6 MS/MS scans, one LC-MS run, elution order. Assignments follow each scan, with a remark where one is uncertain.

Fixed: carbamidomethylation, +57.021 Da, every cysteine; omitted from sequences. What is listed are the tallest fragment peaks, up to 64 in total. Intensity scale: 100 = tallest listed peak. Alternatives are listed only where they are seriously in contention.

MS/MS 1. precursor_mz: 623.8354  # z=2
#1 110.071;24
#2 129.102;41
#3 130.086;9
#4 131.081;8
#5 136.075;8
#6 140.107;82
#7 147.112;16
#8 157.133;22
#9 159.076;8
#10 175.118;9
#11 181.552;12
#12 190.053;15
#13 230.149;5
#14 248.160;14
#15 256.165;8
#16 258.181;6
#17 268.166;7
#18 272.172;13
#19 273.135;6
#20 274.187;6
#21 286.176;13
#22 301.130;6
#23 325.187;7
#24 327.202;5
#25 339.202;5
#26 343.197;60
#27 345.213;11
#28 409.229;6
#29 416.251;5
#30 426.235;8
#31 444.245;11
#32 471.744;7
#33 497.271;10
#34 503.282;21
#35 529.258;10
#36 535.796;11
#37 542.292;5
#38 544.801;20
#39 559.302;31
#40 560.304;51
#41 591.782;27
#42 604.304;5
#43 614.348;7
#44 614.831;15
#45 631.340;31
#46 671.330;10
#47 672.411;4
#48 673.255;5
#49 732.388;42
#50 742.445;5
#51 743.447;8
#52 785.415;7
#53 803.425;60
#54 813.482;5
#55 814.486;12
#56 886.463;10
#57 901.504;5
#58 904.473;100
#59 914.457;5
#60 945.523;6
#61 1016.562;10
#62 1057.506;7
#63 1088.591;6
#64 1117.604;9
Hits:
1. SAK[+56.0262]TATAGPGTTK (0.90)
Matched peaks:
#1 110.071;24 = n/a
#2 129.102;41 = y1-H2O
#3 130.086;9 = y1-NH3
#4 131.081;8 = a2
#5 136.075;8 = n/a
#6 140.107;82 = n/a
#7 147.112;16 = y1
#8 157.133;22 = n/a
#9 159.076;8 = b2
#10 175.118;9 = n/a
#11 181.552;12 = n/a
#12 190.053;15 = n/a
#13 230.149;5 = y2-H2O
#14 248.160;14 = y2
#15 256.165;8 = int. AK[+56.0262]
#16 258.181;6 = int. K[+56.0262]T-CO
#17 268.166;7 = int. K[+56.0262]T-H2O
#18 272.172;13 = n/a
#19 273.135;6 = n/a
#20 274.187;6 = n/a
#21 286.176;13 = int. K[+56.0262]T
#22 301.130;6 = n/a
#23 325.187;7 = b3-H2O
#24 327.202;5 = n/a
#25 339.202;5 = n/a
#26 343.197;60 = b3
#27 345.213;11 = n/a
#28 409.229;6 = n/a
#29 416.251;5 = a4
#30 426.235;8 = b4-H2O
#31 444.245;11 = b4
#32 471.744;7 = n/a
#33 497.271;10 = b5-H2O
#34 503.282;21 = y5
#35 529.258;10 = n/a
#36 535.796;11 = y11-H2O(2+)
#37 542.292;5 = y6-H2O
#38 544.801;20 = y11(2+)
#39 559.302;31 = n/a
#40 560.304;51 = y6
#41 591.782;27 = n/a
#42 604.304;5 = n/a
#43 614.348;7 = n/a
#44 614.831;15 = precursor-H2O(2+)
#45 631.340;31 = y7
#46 671.330;10 = n/a
#47 672.411;4 = n/a
#48 673.255;5 = n/a
#49 732.388;42 = y8
#50 742.445;5 = n/a
#51 743.447;8 = n/a
#52 785.415;7 = y9-H2O
#53 803.425;60 = y9
#54 813.482;5 = n/a
#55 814.486;12 = n/a
#56 886.463;10 = y10-H2O
#57 901.504;5 = n/a
#58 904.473;100 = y10
#59 914.457;5 = n/a
#60 945.523;6 = n/a
#61 1016.562;10 = n/a
#62 1057.506;7 = n/a
#63 1088.591;6 = y11
#64 1117.604;9 = n/a

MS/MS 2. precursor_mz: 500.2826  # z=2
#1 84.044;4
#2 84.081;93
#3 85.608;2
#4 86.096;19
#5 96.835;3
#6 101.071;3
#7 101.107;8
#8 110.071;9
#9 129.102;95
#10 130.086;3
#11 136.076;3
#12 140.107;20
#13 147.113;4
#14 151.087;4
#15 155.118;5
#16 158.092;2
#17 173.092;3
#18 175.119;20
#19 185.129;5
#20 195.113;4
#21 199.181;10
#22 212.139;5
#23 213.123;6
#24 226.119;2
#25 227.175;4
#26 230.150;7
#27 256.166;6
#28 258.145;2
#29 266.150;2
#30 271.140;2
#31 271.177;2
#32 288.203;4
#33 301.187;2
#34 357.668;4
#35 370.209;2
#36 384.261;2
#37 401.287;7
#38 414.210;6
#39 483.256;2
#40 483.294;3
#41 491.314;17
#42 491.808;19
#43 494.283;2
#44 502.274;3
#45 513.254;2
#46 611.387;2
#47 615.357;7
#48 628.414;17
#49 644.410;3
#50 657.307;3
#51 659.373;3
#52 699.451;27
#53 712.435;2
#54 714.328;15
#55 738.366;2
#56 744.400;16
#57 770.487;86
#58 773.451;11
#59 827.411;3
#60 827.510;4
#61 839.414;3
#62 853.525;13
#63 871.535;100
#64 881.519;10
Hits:
1. AK[+56.0262]ELQQAR (0.40)
Matched peaks:
#1 84.044;4 = imm(E-H2O)
#2 84.081;93 = n/a
#3 85.608;2 = n/a
#4 86.096;19 = imm(L/I)
#5 96.835;3 = n/a
#6 101.071;3 = imm(Q)
#7 101.107;8 = n/a
#8 110.071;9 = n/a
#9 129.102;95 = n/a
#10 130.086;3 = n/a
#11 136.076;3 = n/a
#12 140.107;20 = n/a
#13 147.113;4 = n/a
#14 151.087;4 = n/a
#15 155.118;5 = n/a
#16 158.092;2 = y1-NH3
#17 173.092;3 = n/a
#18 175.119;20 = y1
#19 185.129;5 = n/a
#20 195.113;4 = n/a
#21 199.181;10 = n/a
#22 212.139;5 = n/a
#23 213.123;6 = n/a
#24 226.119;2 = n/a
#25 227.175;4 = n/a
#26 230.150;7 = n/a
#27 256.166;6 = b2
#28 258.145;2 = n/a
#29 266.150;2 = n/a
#30 271.140;2 = n/a
#31 271.177;2 = n/a
#32 288.203;4 = n/a
#33 301.187;2 = n/a
#34 357.668;4 = n/a
#35 370.209;2 = n/a
#36 384.261;2 = n/a
#37 401.287;7 = n/a
#38 414.210;6 = n/a
#39 483.256;2 = n/a
#40 483.294;3 = n/a
#41 491.314;17 = n/a
#42 491.808;19 = n/a
#43 494.283;2 = n/a
#44 502.274;3 = y4
#45 513.254;2 = n/a
#46 611.387;2 = n/a
#47 615.357;7 = y5
#48 628.414;17 = n/a
#49 644.410;3 = n/a
#50 657.307;3 = n/a
#51 659.373;3 = n/a
#52 699.451;27 = n/a
#53 712.435;2 = n/a
#54 714.328;15 = n/a
#55 738.366;2 = n/a
#56 744.400;16 = y6
#57 770.487;86 = n/a
#58 773.451;11 = n/a
#59 827.411;3 = n/a
#60 827.510;4 = n/a
#61 839.414;3 = n/a
#62 853.525;13 = n/a
#63 871.535;100 = n/a
#64 881.519;10 = n/a

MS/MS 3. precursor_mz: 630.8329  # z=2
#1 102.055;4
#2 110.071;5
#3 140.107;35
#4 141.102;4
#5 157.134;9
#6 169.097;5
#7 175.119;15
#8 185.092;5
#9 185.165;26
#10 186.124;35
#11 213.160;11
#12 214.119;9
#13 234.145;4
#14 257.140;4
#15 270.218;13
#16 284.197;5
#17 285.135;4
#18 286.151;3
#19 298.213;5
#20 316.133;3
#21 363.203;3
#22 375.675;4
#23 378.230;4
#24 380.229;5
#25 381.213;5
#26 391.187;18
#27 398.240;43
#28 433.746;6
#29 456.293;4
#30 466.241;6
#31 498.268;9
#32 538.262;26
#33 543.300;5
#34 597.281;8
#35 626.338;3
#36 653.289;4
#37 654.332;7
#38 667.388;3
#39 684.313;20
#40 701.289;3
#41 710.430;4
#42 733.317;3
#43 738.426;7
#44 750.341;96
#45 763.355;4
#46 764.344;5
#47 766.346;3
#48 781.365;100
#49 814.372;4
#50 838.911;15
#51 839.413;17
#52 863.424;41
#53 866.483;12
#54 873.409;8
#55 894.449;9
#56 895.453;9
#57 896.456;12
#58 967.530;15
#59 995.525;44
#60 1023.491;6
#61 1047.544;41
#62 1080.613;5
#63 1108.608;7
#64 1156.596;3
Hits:
1. NVK[+56.0262]LPDAYER (0.90)
Matched peaks:
#1 102.055;4 = imm(E)
#2 110.071;5 = n/a
#3 140.107;35 = n/a
#4 141.102;4 = n/a
#5 157.134;9 = n/a
#6 169.097;5 = n/a
#7 175.119;15 = y1
#8 185.092;5 = n/a
#9 185.165;26 = n/a
#10 186.124;35 = a2
#11 213.160;11 = n/a
#12 214.119;9 = b2
#13 234.145;4 = n/a
#14 257.140;4 = n/a
#15 270.218;13 = n/a
#16 284.197;5 = n/a
#17 285.135;4 = n/a
#18 286.151;3 = y2-H2O
#19 298.213;5 = n/a
#20 316.133;3 = n/a
#21 363.203;3 = n/a
#22 375.675;4 = y6(2+)
#23 378.230;4 = n/a
#24 380.229;5 = b3-H2O
#25 381.213;5 = b3-NH3
#26 391.187;18 = n/a
#27 398.240;43 = b3
#28 433.746;6 = n/a
#29 456.293;4 = n/a
#30 466.241;6 = n/a
#31 498.268;9 = n/a
#32 538.262;26 = y4
#33 543.300;5 = n/a
#34 597.281;8 = n/a
#35 626.338;3 = n/a
#36 653.289;4 = y5
#37 654.332;7 = n/a
#38 667.388;3 = n/a
#39 684.313;20 = n/a
#40 701.289;3 = n/a
#41 710.430;4 = n/a
#42 733.317;3 = y6-NH3
#43 738.426;7 = n/a
#44 750.341;96 = y6
#45 763.355;4 = n/a
#46 764.344;5 = n/a
#47 766.346;3 = n/a
#48 781.365;100 = n/a
#49 814.372;4 = n/a
#50 838.911;15 = n/a
#51 839.413;17 = n/a
#52 863.424;41 = y7
#53 866.483;12 = n/a
#54 873.409;8 = n/a
#55 894.449;9 = n/a
#56 895.453;9 = n/a
#57 896.456;12 = n/a
#58 967.530;15 = n/a
#59 995.525;44 = n/a
#60 1023.491;6 = n/a
#61 1047.544;41 = y8
#62 1080.613;5 = n/a
#63 1108.608;7 = n/a
#64 1156.596;3 = n/a

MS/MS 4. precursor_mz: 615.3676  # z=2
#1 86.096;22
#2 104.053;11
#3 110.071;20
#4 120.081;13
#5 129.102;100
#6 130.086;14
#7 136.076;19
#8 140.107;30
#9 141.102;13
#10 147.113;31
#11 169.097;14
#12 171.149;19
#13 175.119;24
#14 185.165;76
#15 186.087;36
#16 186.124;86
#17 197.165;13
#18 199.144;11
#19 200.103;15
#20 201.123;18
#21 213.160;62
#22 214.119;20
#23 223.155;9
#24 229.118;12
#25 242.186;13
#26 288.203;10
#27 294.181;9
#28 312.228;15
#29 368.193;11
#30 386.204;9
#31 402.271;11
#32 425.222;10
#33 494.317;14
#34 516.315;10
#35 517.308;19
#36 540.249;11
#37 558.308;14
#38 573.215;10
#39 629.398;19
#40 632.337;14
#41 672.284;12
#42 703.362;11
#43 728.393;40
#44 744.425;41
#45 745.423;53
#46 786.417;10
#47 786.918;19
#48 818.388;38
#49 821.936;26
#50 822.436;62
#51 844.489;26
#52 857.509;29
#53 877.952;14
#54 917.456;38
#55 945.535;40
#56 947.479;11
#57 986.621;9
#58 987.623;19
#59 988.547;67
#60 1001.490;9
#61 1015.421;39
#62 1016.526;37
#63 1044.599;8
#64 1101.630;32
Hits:
1. KLMLDLNK[+56.0262]AK (0.90)
Matched peaks:
#1 86.096;22 = imm(L/I)
#2 104.053;11 = imm(M)
#3 110.071;20 = n/a
#4 120.081;13 = n/a
#5 129.102;100 = y1-H2O
#6 130.086;14 = y1-NH3
#7 136.076;19 = n/a
#8 140.107;30 = n/a
#9 141.102;13 = n/a
#10 147.113;31 = y1
#11 169.097;14 = n/a
#12 171.149;19 = n/a
#13 175.119;24 = n/a
#14 185.165;76 = n/a
#15 186.087;36 = n/a
#16 186.124;86 = n/a
#17 197.165;13 = n/a
#18 199.144;11 = n/a
#19 200.103;15 = n/a
#20 201.123;18 = y2-NH3
#21 213.160;62 = n/a
#22 214.119;20 = n/a
#23 223.155;9 = n/a
#24 229.118;12 = n/a
#25 242.186;13 = b2
#26 288.203;10 = n/a
#27 294.181;9 = n/a
#28 312.228;15 = n/a
#29 368.193;11 = n/a
#30 386.204;9 = n/a
#31 402.271;11 = y3
#32 425.222;10 = n/a
#33 494.317;14 = n/a
#34 516.315;10 = y4
#35 517.308;19 = n/a
#36 540.249;11 = n/a
#37 558.308;14 = n/a
#38 573.215;10 = n/a
#39 629.398;19 = y5
#40 632.337;14 = n/a
#41 672.284;12 = n/a
#42 703.362;11 = n/a
#43 728.393;40 = n/a
#44 744.425;41 = y6
#45 745.423;53 = n/a
#46 786.417;10 = n/a
#47 786.918;19 = n/a
#48 818.388;38 = n/a
#49 821.936;26 = n/a
#50 822.436;62 = n/a
#51 844.489;26 = n/a
#52 857.509;29 = y7
#53 877.952;14 = n/a
#54 917.456;38 = n/a
#55 945.535;40 = n/a
#56 947.479;11 = n/a
#57 986.621;9 = n/a
#58 987.623;19 = n/a
#59 988.547;67 = y8
#60 1001.490;9 = n/a
#61 1015.421;39 = n/a
#62 1016.526;37 = n/a
#63 1044.599;8 = n/a
#64 1101.630;32 = y9

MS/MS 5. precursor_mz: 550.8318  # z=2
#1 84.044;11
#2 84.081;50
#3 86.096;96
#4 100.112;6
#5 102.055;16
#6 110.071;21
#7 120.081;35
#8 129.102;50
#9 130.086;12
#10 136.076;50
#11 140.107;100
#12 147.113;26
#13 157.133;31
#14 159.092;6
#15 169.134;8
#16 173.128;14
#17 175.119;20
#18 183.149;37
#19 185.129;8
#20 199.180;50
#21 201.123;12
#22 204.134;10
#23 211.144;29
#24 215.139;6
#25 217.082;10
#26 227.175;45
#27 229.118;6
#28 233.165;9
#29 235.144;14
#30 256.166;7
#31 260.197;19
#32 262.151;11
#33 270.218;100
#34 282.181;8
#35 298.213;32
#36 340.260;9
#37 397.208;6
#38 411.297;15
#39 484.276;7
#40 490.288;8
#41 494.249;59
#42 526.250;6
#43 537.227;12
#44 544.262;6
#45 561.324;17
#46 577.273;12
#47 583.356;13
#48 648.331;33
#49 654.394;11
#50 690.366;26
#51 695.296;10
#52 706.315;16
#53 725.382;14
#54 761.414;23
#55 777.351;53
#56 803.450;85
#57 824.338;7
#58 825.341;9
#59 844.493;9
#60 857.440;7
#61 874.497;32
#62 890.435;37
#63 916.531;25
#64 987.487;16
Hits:
1. K[+56.0262]LLEATELK (0.90)
Matched peaks:
#1 84.044;11 = imm(E-H2O)
#2 84.081;50 = imm(K-NH3)
#3 86.096;96 = imm(L/I)
#4 100.112;6 = n/a
#5 102.055;16 = imm(E)
#6 110.071;21 = n/a
#7 120.081;35 = n/a
#8 129.102;50 = y1-H2O
#9 130.086;12 = y1-NH3
#10 136.076;50 = n/a
#11 140.107;100 = n/a
#12 147.113;26 = y1
#13 157.133;31 = a1
#14 159.092;6 = n/a
#15 169.134;8 = n/a
#16 173.128;14 = n/a
#17 175.119;20 = n/a
#18 183.149;37 = n/a
#19 185.129;8 = n/a
#20 199.180;50 = n/a
#21 201.123;12 = n/a
#22 204.134;10 = n/a
#23 211.144;29 = n/a
#24 215.139;6 = n/a
#25 217.082;10 = n/a
#26 227.175;45 = n/a
#27 229.118;6 = n/a
#28 233.165;9 = n/a
#29 235.144;14 = n/a
#30 256.166;7 = n/a
#31 260.197;19 = y2
#32 262.151;11 = n/a
#33 270.218;100 = a2
#34 282.181;8 = n/a
#35 298.213;32 = b2
#36 340.260;9 = n/a
#37 397.208;6 = n/a
#38 411.297;15 = b3
#39 484.276;7 = n/a
#40 490.288;8 = y4
#41 494.249;59 = n/a
#42 526.250;6 = n/a
#43 537.227;12 = n/a
#44 544.262;6 = n/a
#45 561.324;17 = y5
#46 577.273;12 = n/a
#47 583.356;13 = n/a
#48 648.331;33 = n/a
#49 654.394;11 = n/a
#50 690.366;26 = y6
#51 695.296;10 = n/a
#52 706.315;16 = n/a
#53 725.382;14 = n/a
#54 761.414;23 = n/a
#55 777.351;53 = n/a
#56 803.450;85 = y7
#57 824.338;7 = n/a
#58 825.341;9 = n/a
#59 844.493;9 = n/a
#60 857.440;7 = n/a
#61 874.497;32 = n/a
#62 890.435;37 = n/a
#63 916.531;25 = y8
#64 987.487;16 = n/a

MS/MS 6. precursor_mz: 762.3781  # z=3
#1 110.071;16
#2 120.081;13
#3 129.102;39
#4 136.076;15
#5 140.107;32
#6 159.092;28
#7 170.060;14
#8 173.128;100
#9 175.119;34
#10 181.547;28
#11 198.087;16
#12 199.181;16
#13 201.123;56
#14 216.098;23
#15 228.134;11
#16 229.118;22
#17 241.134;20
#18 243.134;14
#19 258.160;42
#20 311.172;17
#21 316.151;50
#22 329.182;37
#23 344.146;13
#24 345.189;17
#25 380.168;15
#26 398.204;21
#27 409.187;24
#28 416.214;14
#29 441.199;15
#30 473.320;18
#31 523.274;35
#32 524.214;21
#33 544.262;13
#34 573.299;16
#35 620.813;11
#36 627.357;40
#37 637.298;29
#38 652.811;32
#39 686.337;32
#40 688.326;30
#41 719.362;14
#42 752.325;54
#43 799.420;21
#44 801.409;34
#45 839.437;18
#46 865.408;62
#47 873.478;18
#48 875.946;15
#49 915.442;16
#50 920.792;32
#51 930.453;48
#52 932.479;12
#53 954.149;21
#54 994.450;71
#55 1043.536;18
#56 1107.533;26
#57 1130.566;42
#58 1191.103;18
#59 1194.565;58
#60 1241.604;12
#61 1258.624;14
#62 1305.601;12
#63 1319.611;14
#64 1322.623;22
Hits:
1. MKVELCSFSGYK[+56.0262]IYPGHGR (0.25)
Matched peaks:
#1 110.071;16 = imm(H)
#2 120.081;13 = imm(F)
#3 129.102;39 = n/a
#4 136.076;15 = imm(Y)
#5 140.107;32 = n/a
#6 159.092;28 = n/a
#7 170.060;14 = n/a
#8 173.128;100 = n/a
#9 175.119;34 = y1
#10 181.547;28 = n/a
#11 198.087;16 = n/a
#12 199.181;16 = n/a
#13 201.123;56 = n/a
#14 216.098;23 = n/a
#15 228.134;11 = n/a
#16 229.118;22 = n/a
#17 241.134;20 = n/a
#18 243.134;14 = n/a
#19 258.160;42 = n/a
#20 311.172;17 = n/a
#21 316.151;50 = n/a
#22 329.182;37 = n/a
#23 344.146;13 = n/a
#24 345.189;17 = n/a
#25 380.168;15 = n/a
#26 398.204;21 = n/a
#27 409.187;24 = n/a
#28 416.214;14 = n/a
#29 441.199;15 = n/a
#30 473.320;18 = n/a
#31 523.274;35 = y5
#32 524.214;21 = n/a
#33 544.262;13 = n/a
#34 573.299;16 = n/a
#35 620.813;11 = n/a
#36 627.357;40 = n/a
#37 637.298;29 = n/a
#38 652.811;32 = n/a
#39 686.337;32 = y6
#40 688.326;30 = n/a
#41 719.362;14 = y12(2+)
#42 752.325;54 = n/a
#43 799.420;21 = y7
#44 801.409;34 = n/a
#45 839.437;18 = n/a
#46 865.408;62 = n/a
#47 873.478;18 = n/a
#48 875.946;15 = n/a
#49 915.442;16 = n/a
#50 920.792;32 = n/a
#51 930.453;48 = b15(2+)
#52 932.479;12 = n/a
#53 954.149;21 = n/a
#54 994.450;71 = n/a
#55 1043.536;18 = n/a
#56 1107.533;26 = n/a
#57 1130.566;42 = n/a
#58 1191.103;18 = n/a
#59 1194.565;58 = n/a
#60 1241.604;12 = n/a
#61 1258.624;14 = n/a
#62 1305.601;12 = n/a
#63 1319.611;14 = n/a
#64 1322.623;22 = n/a

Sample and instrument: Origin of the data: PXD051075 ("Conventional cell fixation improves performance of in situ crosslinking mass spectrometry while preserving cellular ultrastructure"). The study's record names Escherichia coli and Homo sapiens. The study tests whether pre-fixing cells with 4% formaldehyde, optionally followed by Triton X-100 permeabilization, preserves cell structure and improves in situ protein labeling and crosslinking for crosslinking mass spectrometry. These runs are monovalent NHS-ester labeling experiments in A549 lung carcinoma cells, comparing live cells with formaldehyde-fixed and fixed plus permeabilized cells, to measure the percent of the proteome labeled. Live, formaldehyde-fixed or fixed+permeabilized A549 cells labeled with 1 mM NHS ester for 30 min, Tris-quenched, formaldehyde reversed by boiling, SP3 cleanup, trypsin digest, C18 ZipTip; nanoLC C18 50 cm, Orbitrap Eclipse DDA stepped HCD. Experimental condition: strain: A549; material: cells; treatment: no fixation; dose: 1 mM labeling reagent; time: 30 min labeling; medium: Ham's F-12K with 10% FBS. Cleavage enzyme: trypsin. Instrument used: Orbitrap Eclipse. Fragmentation used: HCD.